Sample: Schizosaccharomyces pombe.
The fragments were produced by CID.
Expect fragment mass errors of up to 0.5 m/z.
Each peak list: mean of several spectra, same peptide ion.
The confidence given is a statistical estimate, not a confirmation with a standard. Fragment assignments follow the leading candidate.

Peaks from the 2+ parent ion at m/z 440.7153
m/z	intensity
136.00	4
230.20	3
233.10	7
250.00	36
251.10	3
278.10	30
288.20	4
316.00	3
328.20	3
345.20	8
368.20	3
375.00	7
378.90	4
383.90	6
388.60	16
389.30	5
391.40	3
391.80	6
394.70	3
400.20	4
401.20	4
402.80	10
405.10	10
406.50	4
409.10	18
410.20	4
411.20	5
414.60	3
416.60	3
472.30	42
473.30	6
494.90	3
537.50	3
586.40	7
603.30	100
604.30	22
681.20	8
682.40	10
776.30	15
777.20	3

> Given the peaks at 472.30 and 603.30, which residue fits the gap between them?
The residue matching the gap of 131.00 is methionine (M), residue mass 131.04.

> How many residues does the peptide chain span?
It contains 7 residues.

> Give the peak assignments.
y4 at 472.30 | y5 +M at 603.30 | b2 +NY at 278.10 | b3 +M at 409.10 | a2 at 250.00 | immonium Y at 136.00 | b3 isotope at 410.20 | y4 isotope at 473.30 | y5 isotope at 604.30

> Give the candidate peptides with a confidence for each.
NYMPIDK, good, 95%

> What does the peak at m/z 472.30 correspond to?
The peak at m/z 472.30 is the ion y4, which here means the last 4 residues (PIDK), charge 1+.

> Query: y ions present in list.
y4 and y5.